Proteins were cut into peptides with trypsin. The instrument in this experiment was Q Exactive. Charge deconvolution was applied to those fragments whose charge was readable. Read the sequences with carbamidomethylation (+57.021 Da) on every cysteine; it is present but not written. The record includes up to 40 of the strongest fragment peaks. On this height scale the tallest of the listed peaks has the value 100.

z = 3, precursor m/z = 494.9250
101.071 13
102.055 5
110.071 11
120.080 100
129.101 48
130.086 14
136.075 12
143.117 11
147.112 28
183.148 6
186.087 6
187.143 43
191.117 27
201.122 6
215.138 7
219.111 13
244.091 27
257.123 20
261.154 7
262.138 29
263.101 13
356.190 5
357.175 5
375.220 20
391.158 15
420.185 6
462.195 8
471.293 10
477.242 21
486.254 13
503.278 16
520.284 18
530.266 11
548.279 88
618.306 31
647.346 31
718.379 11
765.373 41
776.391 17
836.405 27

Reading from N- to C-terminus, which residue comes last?
That is lysine (K).

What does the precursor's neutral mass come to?
Applying (m/z − 1.00728) × 3 yields 1481.753 Da.

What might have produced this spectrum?
KYGGAAVAFDQIDK
How sure: 99%
Also possible: n/a

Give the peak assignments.
101.071	imm. Q
120.080	imm. F
129.101	y1-H2O
130.086	y1-NH3
136.075	imm. Y
147.112	y1
186.087	int(GGA)
191.117	int(AF-CO)
219.111	int(AF)
244.091	int(DQ)
257.123	int(GGAA)
262.138	y2
263.101	int(FD)
357.175	int(DQI)
375.220	y3
391.158	int(FDQ)
462.195	int(AFDQ)
477.242	b5
486.254	y4-NH3
503.278	y4
520.284	a6
530.266	b6-H2O
548.279	b6
618.306	y5
647.346	b7
718.379	b8
765.373	y6
836.405	y7